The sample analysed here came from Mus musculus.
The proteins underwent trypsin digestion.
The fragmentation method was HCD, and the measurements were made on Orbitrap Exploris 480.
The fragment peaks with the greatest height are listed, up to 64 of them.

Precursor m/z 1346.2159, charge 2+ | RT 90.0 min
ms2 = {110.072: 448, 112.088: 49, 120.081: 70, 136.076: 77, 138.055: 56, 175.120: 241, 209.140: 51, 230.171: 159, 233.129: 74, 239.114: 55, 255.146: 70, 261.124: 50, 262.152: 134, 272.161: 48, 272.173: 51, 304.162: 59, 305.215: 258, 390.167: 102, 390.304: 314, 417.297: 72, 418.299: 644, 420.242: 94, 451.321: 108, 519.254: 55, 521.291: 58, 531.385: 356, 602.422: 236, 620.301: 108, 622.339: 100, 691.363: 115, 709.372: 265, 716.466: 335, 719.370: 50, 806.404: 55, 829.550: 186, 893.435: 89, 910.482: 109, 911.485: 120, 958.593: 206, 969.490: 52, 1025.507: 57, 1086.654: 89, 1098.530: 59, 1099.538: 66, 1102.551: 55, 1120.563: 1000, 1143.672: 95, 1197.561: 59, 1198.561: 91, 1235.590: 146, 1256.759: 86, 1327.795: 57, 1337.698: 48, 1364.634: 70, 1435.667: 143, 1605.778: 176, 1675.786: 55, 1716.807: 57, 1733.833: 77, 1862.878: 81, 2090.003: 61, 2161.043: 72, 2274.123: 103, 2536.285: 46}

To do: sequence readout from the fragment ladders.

Neutral mass 2690.417 Da (precursor m/z 1346.2159, 2+).

Reading from the C-terminal end, the y series starts at water plus a proton (19.018):
y1 175.120: +156.102 = R
y2 262.152: +87.032 = S
y4 519.254: +257.102 = possibly A + W, or E + Q (order not shown)
y5 620.301: +101.047 = T
y6 719.370: +99.069 = V
y7 806.404: +87.034 = S
y8 893.435: +87.031 = S
y 1120.563: +227.128 = possibly A + R, or L/I + N, or Q + V (order not shown)
y 1235.590: +115.027 = D
y 1364.634: +129.044 = E
y 1435.667: +71.033 = A
y 1605.778: +170.111 = possibly A + V, or G + L/I (order not shown)
y 1733.833: +128.055 = Q
y 1862.878: +129.045 = E
y 2090.003: +227.125 = possibly A + R, or L/I + N, or Q + V (order not shown)
y 2161.043: +71.040 = A
y 2274.123: +113.080 = L/I
Mass difference, last y ion to MH+: 417.30 = L/I with the terminal +304.21

Stepping through the b ions from the N-terminus, beginning from a proton (1.007):
b1 418.299: +417.292 = L/I with the terminal +304.21
b2 531.385: +113.086 = L/I
b3 602.422: +71.037 = A
b4 716.466: +114.044 = N
b5 829.550: +113.084 = L/I
b6 958.593: +129.043 = E
b7 1086.654: +128.061 = Q
b8 1143.672: +57.018 = G
b9 1256.759: +113.087 = L/I
b10 1327.795: +71.036 = A

These singly charged ions give only part of the sequence: [+304.2071]-LLANLEQGLAED[gap 227.128]SSVT[gap 257.102]SR. I and L are not distinguished.

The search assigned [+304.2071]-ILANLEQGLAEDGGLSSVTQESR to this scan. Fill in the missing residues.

Gap 227.128 -> GGL (227.127)
Gap 257.102 -> QE (257.101)
Peptide mass: 2690.405 Da (calculated).

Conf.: confident, 99%
Peak labels: {"y1": 175.120, "y2": 262.152, "y4": 519.254, "y5": 620.301, "y6": 719.370, "y7": 806.404, "y8": 893.435, "y11": 1120.563, "y12": 1235.590, "y13": 1364.634, "y14": 1435.667, "y16": 1605.778, "y17": 1733.833, "y18": 1862.878, "y20": 2090.003, "y21": 2161.043, "y22": 2274.123, "b1": 418.299, "b2": 531.385, "b3": 602.422, "b4": 716.466, "b5": 829.550, "b6": 958.593, "b7": 1086.654, "b8": 1143.672, "b9": 1256.759, "b10": 1327.795, "y11-18": 1102.551, "y17-17": 1716.807, "a1": 390.304, "precursor-17^2+": 1337.698, "imm(R-17)": 112.088, "intact tag": 305.215}